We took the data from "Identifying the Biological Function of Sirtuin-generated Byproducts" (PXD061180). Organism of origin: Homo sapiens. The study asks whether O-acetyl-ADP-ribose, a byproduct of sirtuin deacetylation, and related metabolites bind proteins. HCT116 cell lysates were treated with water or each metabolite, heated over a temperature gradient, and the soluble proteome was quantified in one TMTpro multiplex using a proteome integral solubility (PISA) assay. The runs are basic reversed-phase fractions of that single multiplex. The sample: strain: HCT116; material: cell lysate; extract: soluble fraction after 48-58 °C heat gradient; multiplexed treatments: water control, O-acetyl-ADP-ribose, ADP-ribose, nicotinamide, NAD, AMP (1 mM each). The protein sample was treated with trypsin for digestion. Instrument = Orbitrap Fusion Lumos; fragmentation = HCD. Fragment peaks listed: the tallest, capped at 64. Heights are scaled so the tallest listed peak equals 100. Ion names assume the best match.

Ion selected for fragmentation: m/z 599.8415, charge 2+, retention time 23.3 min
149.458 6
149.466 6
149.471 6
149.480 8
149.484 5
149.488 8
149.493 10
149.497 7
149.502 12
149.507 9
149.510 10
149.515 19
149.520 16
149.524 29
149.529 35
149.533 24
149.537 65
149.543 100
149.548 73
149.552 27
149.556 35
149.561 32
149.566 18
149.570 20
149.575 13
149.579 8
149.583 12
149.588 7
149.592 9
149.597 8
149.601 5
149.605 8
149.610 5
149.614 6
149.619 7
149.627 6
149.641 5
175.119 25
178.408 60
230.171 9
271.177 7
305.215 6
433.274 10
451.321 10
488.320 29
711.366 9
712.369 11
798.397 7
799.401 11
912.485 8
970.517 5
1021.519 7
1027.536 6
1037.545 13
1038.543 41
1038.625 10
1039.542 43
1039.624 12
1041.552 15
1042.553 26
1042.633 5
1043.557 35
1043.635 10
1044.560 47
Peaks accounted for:
175.119 y1
271.177 y2-NH3
305.215 whole tag
433.274 b1
488.320 y4
711.366 b3
798.397 b4
ID: [TMTpro]-QYDSLLR
Certainty: more likely than not, 70%
Other candidates: [TMTpro]-QYDSILR - less likely, 15%
Mass alone cannot separate the I and L versions.
Neutral mass: 1197.668 Da